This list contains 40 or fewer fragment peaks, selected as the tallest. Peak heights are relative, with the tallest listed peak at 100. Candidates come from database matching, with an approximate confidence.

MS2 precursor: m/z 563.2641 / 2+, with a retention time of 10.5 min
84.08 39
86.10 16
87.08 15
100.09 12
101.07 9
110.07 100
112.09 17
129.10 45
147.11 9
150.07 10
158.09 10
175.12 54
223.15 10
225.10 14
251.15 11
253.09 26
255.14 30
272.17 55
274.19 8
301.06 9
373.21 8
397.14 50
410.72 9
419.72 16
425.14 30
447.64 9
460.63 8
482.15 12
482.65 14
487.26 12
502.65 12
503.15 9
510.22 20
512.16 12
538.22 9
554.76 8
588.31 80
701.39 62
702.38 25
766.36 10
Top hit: GDDHLTNTPR - high, 99%
Molecular formula: C45H72N16O18
Monoisotopic mass: 1124.5210 Da
Share of listed intensity explained: 69%
Bonds covered: 7 of 9
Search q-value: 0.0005
Neutral mass: 1124.514 Da
Order not shown by the fragments: G1-D3
Fragment assignments:
m/z 175.12: y1
m/z 272.17: y2
m/z 373.21: y3
m/z 487.26: y4
m/z 588.31: y5
m/z 701.39: y6
m/z 419.72: y7^2+
m/z 425.14: b4
m/z 538.22: b5
m/z 158.09: y1-NH3
m/z 255.14: y2-NH3
m/z 410.72: y7-H2O^2+
m/z 397.14: a4
m/z 554.76: p-NH3^2+
m/z 223.15: int(HL-CO)
m/z 225.10: int(DH-CO)
m/z 251.15: int(HL)
m/z 253.09: int(DH)
m/z 86.10: imm L/I
m/z 110.07: imm H
m/z 112.09: imm R-NH3

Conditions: The biological source of the sample is Nitrospira moscoviensis. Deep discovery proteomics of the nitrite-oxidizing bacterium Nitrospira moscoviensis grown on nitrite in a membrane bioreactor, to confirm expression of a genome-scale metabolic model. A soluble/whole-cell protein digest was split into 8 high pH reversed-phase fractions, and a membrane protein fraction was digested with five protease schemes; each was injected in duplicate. Conditions of this sample: run type: fraction series; strain: M-1; genome: NZ_CP011801.1; material: cells; medium: NOB mineral salts medium with nitrite; setting: membrane bioreactor, steady state; extract: soluble protein fraction, high pH reversed-phase fractionated; fraction: high pH fraction 1. Protein cleavage by trypsin. Data were collected on Q Exactive.